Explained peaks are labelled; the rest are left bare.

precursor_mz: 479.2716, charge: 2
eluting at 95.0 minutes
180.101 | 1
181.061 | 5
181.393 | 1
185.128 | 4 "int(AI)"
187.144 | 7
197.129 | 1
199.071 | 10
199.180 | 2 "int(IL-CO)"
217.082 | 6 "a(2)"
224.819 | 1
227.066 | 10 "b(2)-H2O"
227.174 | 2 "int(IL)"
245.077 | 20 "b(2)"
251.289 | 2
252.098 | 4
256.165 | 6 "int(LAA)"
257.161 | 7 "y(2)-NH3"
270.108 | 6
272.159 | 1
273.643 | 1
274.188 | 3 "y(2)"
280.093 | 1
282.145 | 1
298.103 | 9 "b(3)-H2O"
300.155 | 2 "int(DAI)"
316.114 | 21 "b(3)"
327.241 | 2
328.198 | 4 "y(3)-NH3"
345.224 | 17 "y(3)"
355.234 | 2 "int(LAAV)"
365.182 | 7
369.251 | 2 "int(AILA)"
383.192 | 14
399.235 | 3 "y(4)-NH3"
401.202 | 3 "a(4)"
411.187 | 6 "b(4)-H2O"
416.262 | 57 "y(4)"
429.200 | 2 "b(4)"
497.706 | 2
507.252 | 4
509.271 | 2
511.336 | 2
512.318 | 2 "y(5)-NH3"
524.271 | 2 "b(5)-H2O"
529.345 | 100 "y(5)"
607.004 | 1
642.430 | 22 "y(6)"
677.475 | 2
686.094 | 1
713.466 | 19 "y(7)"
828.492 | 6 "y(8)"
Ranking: {"EDAILAAVR": "99%"}
Modified residues: none
Chemical formula: C41H72N12O14
Mass error: -0.5 ppm
Matched intensity: 81%
From protein: Glutamine synthetase (glnA, Q8KCK4)
Position in protein: 499-507
Organism: Chlorobaculum tepidum
Measured neutral mass: 956.529 Da

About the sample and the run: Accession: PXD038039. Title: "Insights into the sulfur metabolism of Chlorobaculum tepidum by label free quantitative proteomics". Sample origin: Chlorobaculum tepidum TLS. Sample details: material: whole cell lysate; time: 20 hours post incubation. Proteins were subjected to digestion with trypsin. Fragmentation: HCD.